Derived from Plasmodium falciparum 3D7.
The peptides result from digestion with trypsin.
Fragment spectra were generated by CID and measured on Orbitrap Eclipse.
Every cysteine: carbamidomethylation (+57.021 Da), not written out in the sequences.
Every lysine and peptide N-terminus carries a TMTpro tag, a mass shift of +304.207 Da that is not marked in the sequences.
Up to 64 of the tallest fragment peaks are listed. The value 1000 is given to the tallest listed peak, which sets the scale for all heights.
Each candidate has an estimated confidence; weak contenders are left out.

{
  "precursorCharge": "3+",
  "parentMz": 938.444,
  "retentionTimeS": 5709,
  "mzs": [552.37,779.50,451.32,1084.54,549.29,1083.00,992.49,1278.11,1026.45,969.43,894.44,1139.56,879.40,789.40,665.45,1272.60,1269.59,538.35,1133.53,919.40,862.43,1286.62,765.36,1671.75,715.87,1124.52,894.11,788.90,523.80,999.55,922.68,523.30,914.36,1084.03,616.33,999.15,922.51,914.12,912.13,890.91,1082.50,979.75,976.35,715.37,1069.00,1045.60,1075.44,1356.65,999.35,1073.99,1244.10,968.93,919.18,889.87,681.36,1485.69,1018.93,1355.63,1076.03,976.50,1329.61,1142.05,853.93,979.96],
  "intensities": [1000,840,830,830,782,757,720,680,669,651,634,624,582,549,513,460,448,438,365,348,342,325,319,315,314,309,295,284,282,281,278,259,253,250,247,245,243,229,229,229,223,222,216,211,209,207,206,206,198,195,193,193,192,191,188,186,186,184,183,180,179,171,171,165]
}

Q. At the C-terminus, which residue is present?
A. That is lysine (K).

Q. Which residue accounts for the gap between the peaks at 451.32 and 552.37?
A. Gap: 101.05 | Match: threonine (T) | Residue mass: 101.05

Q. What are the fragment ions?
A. 451.32 [y1]; 523.30 [y6++]; 523.80 [y6++ M+1]; 549.29 [b2]; 552.37 [y2]; 616.33 [y8++]; 665.45 [y3]; 715.37 [y10-H3PO4++]; 715.87 [y10-H3PO4++ M+1]; 765.36 [b4]; 779.50 [y4]; 788.90 [y11-H3PO4++]; 862.43 [y12-H3PO4++]; 879.40 [b5]; 968.93 [b14-H3PO4++]; 992.49 [b6]; 1045.60 [y6]; 1082.50 [b16-H3PO4++]; 1084.03 [y16-H3PO4++]; 1124.52 [y16-NH3++]; 1139.56 [b7]; 1269.59 [b8-NH3]; 1286.62 [b8]

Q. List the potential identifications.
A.
1) EDSENIFFS[+79.9663]EGEHENLTK [99%]

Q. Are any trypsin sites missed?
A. Count: 0.

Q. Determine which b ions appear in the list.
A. b2, b4, b5, b6, b7 and b8.